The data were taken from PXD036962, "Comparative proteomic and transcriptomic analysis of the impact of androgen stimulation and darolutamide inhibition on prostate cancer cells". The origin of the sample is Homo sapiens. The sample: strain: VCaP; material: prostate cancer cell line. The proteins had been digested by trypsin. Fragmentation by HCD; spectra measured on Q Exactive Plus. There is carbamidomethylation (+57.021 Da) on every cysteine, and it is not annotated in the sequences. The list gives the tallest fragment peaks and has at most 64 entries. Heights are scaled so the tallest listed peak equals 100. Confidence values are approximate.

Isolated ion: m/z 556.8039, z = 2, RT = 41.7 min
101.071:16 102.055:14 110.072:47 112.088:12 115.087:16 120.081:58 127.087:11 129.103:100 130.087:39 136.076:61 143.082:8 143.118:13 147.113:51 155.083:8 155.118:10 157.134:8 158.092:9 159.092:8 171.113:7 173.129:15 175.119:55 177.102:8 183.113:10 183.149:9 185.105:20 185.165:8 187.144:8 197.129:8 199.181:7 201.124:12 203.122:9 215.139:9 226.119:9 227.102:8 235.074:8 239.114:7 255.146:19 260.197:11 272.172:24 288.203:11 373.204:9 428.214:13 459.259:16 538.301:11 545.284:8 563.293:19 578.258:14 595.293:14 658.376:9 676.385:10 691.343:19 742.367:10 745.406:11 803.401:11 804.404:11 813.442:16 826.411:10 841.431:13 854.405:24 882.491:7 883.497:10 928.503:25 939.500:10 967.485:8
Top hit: (fo)-RPANQFVPR
Estimated probability: 70%
Neutral mass: 1111.593 Da
Fragment matches:
mz,ion
101.071,immonium Q
112.088,immonium R-NH3
120.081,immonium F
158.092,y1-NH3
175.119,y1
185.105,b1
255.146,y2-NH3
272.172,y2
595.293,b5
742.367,b6
813.442,a7
841.431,b7
928.503,y8